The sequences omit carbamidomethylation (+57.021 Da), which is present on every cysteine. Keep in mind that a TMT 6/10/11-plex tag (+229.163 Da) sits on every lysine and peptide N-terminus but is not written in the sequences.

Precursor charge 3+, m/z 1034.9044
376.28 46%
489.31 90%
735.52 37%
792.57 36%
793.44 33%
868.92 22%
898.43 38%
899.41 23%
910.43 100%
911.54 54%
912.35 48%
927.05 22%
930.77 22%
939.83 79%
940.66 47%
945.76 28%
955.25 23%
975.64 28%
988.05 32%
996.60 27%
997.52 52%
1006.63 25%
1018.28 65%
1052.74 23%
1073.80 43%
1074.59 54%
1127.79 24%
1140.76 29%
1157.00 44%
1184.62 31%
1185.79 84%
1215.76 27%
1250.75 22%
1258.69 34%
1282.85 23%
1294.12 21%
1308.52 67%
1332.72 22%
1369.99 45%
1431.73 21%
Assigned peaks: 489.31 -> y2, 376.28 -> y1, 1073.80 -> b18-H2O++, 735.52 -> y4, 792.57 -> y5, 1184.62 -> b9 or b20++, 975.64 -> b16++, 996.60 -> b7, 1052.74 -> y7
Interpretation: GYSNVFVTSPSPENLQTLFGFVLK, 90%
Modifications: only the fixed ones
Elemental formula: C140[13C]8H226N30[15N]2O40
Calculated mass: 3101.6843 Da
Error: +2.3 ppm
Bond coverage: 7 of 23
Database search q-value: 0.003
Protein: RNA cytidine acetyltransferase (PAPYR_794, A0ABQ8UW18)
Location: 296-319
Cleavage: one end was not made by the enzyme
Order taken from the database: G1-V7, T8-Q16, L18-F19, F21-V22

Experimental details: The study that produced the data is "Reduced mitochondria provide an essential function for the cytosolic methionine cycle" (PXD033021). The analysed material came from Paratrimastix pyriformis. Conditions of this sample: material: cells; tmt channels: differential centrifugation subcellular fractions (LOPIT). The peptides result from digestion with trypsin. Fragment spectra were generated by CID and measured on Orbitrap Fusion. Fragment m/z values are accurate only to about 0.5.